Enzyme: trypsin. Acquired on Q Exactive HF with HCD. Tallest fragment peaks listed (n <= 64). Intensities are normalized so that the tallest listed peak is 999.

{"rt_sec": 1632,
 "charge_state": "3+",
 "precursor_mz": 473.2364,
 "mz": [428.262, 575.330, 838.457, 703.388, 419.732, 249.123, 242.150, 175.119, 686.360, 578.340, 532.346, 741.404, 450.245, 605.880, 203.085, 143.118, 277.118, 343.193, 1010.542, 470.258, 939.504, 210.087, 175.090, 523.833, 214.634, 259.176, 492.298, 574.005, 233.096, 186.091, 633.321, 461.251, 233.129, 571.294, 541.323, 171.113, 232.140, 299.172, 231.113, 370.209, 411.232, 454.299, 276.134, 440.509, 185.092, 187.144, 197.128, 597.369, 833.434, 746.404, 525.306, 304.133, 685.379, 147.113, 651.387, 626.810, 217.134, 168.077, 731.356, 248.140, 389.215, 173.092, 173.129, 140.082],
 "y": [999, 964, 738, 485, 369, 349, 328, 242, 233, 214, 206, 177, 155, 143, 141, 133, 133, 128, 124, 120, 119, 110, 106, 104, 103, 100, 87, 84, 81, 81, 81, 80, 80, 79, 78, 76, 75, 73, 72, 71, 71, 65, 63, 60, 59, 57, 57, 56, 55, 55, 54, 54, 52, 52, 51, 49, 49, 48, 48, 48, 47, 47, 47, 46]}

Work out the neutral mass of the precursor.
The neutral mass is 1416.687 Da, from (m/z − 1.00728) × 3.

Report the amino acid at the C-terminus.
It is arginine (R).

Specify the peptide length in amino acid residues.
The peptide is 11 residues long.

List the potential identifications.
FEMATPYKFQR
ID confidence: 0.99

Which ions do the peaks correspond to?
y_6: 838.457
y_6 2+: 419.732
a_2: 249.123
y_1: 175.119
y_4: 578.340
y_5: 741.404
y_3: 450.245
b_2: 277.118
y_8: 1010.542
y_7 2+: 470.258
y_7: 939.504
y_7-H2O 2+: 461.251
y_9 2+: 571.294
internal MAT: 304.133
y_10-H2O 2+: 626.810
internal PYK: 389.215

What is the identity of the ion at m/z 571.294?
m/z 571.294, ion y_9 2+, the last 9 residues (MATPYKFQR), charge 2+.

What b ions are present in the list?
b2.

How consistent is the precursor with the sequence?
The expected m/z is 473.2359, making the error +1.0 ppm.